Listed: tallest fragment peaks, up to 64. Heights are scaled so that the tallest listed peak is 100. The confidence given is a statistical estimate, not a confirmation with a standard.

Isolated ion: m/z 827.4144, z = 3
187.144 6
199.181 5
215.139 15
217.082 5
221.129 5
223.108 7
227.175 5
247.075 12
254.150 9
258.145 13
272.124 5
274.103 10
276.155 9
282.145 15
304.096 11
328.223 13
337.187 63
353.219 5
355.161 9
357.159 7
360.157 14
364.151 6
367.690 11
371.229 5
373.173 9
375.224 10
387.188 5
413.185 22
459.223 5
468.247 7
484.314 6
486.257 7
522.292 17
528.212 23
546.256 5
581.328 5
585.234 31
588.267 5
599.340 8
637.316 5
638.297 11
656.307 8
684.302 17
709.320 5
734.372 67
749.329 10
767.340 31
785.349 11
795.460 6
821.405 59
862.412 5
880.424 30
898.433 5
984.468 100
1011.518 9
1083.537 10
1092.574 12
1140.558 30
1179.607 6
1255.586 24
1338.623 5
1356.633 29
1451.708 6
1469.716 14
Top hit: (pyro)-QGLMDGVTLLLTDGVYSPDFVEK
Match probability: 99%
Modifications: cyclisation to pyroglutamate on the N-terminus; Molecular formula: C112H174N24O37S; Theoretical neutral mass: 2479.2192 Da; Intensity explained: 79%; Bonds covered: 19 of 22; Protein: Periplasmic binding protein of ABC transporter for natural amino acids (natB, Q55387); Protein's organism: Synechocystis sp.; Neutral mass: 2479.221 Da; Residues whose order the peaks leave open: Q1-L3, E22-K23
Labelled peaks:
- y2, 276.16
- y3, 375.22
- y4, 522.29
- y5, 637.32
- y6, 734.37
- y6++, 367.69
- y7, 821.41
- y8, 984.47
- y9, 1083.54
- y10, 1140.56
- y11, 1255.59
- y12, 1356.63
- y13, 1469.72
- b3, 282.15
- b4, 413.19
- b5, 528.21
- b6, 585.23
- b7, 684.30
- b8, 785.35
- b9, 898.43
- b10, 1011.52
- y2-H2O, 258.15
- y12-H2O, 1338.62
- y13-H2O, 1451.71
- b8-H2O, 767.34
- b9-H2O, 880.42
- a3, 254.15
- a7, 656.31
- internal-TL-CO, 187.14
- internal-LL-CO, 199.18
- internal-TL, 215.14
- internal-TD, 217.08
- internal-LL, 227.18
- internal-MD, 247.08
- internal-DGV, 272.12
- internal-TDG, 274.10
- internal-MDG, 304.10
- internal-TLL, 328.22
- internal-LMD, 360.16
- internal-GVTL, 371.23
- internal-DGVT, 373.17
- internal-LTDG, 387.19
- internal-PDFV, 459.22
- internal-PDFVE, 588.27

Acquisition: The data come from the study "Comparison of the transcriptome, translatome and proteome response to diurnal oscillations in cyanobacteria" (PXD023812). The sample was obtained from Synechocystis sp. PCC 6803 substr. GT-I. Sample conditions: strain: PCC 6803 substrain GT-I; material: cells; medium: BG-11; setting: turbidostat photobioreactor, artificial day-night light regime, 7% CO2. The sample was digested using trypsin. Instrument and fragmentation method: Q Exactive HF, HCD.